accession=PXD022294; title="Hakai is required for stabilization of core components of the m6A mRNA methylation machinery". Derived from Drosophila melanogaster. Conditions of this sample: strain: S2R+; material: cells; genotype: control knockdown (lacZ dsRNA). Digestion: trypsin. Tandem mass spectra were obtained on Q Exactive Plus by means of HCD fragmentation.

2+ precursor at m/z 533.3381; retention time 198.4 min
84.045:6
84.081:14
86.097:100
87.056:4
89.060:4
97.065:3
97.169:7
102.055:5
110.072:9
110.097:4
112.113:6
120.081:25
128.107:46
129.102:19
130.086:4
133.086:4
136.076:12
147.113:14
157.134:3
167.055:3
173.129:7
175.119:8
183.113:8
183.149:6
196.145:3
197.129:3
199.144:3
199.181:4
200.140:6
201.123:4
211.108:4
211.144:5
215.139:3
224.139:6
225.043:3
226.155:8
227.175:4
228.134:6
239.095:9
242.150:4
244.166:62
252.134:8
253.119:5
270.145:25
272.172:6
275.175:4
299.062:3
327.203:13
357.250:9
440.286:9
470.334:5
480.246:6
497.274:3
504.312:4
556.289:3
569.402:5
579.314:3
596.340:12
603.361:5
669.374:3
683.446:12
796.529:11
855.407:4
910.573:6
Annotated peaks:
- y1, 147.113
- y2, 244.166
- y3, 357.250
- y4, 470.334
- y5, 569.402
- y6, 683.446
- y7, 796.529
- y8, 910.573
- b2, 270.145
- b4, 497.274
- b5, 596.340
- y1-18, 129.102
- y1-17, 130.086
- y2-18, 226.155
- b2-18, 252.134
- b2-17, 253.119
- b4-17, 480.246
- b5-17, 579.314
- a1, 128.107
- a2, 242.150
- internal IP-28, 183.149
- internal II-28, 199.181
- internal NL-28, 200.140
- internal IP, 211.144
- internal II, 227.175
- internal NL, 228.134
- internal LNV, 327.203
- internal LNVI, 440.286
- imm(K-17), 84.081
- imm(L/I), 86.097
- imm(N), 87.056
Candidate sequences:
- [Acetyl]-LNLNVIIPK, probability 0.80